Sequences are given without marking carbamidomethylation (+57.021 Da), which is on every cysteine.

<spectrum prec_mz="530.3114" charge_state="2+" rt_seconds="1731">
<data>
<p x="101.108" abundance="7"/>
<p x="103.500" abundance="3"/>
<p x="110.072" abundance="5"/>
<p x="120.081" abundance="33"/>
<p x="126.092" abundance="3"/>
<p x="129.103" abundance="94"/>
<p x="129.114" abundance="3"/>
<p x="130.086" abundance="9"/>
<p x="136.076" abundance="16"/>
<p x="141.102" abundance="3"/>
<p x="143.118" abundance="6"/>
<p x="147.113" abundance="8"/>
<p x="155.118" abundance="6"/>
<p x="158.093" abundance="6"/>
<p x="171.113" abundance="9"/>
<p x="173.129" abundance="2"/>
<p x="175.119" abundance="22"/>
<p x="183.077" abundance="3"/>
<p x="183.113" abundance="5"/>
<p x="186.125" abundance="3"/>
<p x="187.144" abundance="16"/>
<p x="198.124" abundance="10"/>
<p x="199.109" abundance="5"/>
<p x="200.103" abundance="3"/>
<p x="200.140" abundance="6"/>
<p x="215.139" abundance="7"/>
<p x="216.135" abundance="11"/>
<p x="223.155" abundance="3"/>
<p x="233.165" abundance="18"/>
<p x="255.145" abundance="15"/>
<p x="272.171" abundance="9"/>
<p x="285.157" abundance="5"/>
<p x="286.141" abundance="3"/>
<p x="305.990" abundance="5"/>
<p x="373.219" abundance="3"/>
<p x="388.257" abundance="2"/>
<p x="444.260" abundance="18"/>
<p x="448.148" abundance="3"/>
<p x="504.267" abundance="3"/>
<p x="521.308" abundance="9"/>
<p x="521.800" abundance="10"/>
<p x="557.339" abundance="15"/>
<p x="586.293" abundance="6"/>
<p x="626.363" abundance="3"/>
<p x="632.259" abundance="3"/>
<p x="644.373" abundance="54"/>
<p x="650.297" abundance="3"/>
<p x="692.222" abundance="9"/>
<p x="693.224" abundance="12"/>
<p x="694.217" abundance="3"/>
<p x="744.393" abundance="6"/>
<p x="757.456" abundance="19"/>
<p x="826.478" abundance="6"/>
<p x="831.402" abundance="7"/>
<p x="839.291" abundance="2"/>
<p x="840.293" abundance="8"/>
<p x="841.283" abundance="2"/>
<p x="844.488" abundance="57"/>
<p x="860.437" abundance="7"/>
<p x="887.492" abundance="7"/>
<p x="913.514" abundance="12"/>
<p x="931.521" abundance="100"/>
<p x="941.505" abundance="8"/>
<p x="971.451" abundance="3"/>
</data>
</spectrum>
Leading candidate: KSSLSIATPR
Probability: 99%
Mods: none
Formula: C45H82N14O15
Calculated monoisotopic mass: 1058.6084 Da
Error: -0.2 ppm
Intensity explained: 53%
Bond coverage: 9 of 9
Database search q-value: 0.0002
Source protein: Phosphoribosylformylglycinamidine synthase (purL, Q18CW3)
Residues: 997-1006
Species: Clostridioides difficile
Precursor neutral mass: 1058.608 Da
Order not shown by the fragments: none
Fragment matches: 175.12 = y1, 272.17 = y2, 373.22 = y3, 444.26 = y4, 557.34 = y5, 644.37 = y6, 757.46 = y7, 844.49 = y8, 931.52 = y9, 216.14 = b2, 158.09 = y1-NH3, 255.15 = y2-NH3, 626.36 = y6-H2O, 826.48 = y8-H2O, 913.51 = y9-H2O, 198.12 = b2-H2O, 199.11 = b2-NH3, 285.16 = b3-H2O, 286.14 = b3-NH3, 101.11 = a1, 521.31 = prec-H2O 2+, 521.80 = prec-NH3 2+, 129.11 = Imm-R

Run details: Source organism: Clostridioides difficile 630. Sample conditions: strain: 630; material: spores; extract: total spore proteins, urea 8 M. Digested with trypsin. The peptide ions were fragmented by HCD; the mass spectrometer was Q Exactive HF.